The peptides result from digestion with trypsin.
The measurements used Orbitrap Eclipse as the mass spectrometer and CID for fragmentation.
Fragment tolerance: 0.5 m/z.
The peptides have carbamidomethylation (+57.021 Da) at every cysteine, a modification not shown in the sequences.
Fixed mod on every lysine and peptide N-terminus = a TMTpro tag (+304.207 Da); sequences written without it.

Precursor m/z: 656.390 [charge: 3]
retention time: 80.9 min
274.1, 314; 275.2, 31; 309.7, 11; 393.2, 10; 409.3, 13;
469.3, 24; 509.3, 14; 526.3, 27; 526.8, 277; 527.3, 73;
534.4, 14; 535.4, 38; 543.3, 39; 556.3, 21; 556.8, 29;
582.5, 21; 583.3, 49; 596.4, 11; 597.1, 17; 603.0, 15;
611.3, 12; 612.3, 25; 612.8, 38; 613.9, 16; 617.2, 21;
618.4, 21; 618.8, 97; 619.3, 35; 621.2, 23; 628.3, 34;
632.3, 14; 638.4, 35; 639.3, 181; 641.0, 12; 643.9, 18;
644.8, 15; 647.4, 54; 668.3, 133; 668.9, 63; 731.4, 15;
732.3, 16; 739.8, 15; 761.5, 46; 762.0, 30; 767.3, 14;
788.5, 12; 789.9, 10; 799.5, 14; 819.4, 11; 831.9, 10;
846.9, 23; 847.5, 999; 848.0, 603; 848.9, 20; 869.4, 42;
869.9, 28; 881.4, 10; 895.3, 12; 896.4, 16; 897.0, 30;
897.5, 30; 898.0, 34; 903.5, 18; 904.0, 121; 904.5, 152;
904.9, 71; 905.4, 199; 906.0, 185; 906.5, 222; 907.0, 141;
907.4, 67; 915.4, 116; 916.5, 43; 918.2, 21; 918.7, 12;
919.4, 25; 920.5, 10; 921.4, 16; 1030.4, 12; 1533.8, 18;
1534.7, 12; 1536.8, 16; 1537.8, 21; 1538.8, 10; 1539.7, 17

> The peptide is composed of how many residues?
Residue count: 12.

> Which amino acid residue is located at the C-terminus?
The residue is arginine (R).

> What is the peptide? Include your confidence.
SKLDLAVWGDVR [high]

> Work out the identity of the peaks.
y2+ = 274.1 | b3++ = 469.3 | b4++ = 526.8 | b5++ = 583.3 | b6++ = 618.8 | b7++ = 668.3 | b8++ = 761.5 | b10++ = 847.5 | b11++ = 897.0 | y8+ = 915.4 | y8+ isotope = 916.5

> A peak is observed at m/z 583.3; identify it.
You are looking at b5++ at m/z 583.3, which corresponds to the first 5 residues (SKLDL), charge 2+.

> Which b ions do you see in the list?
b3, b4, b5, b6, b7, b8, b10 and b11.

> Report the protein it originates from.
Pyruvate oxidase [ubiquinone, cytochrome] (KY5_6387, A0A291QIY2), residues 303 to 314.

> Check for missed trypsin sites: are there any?
The peptide has 1, after K2.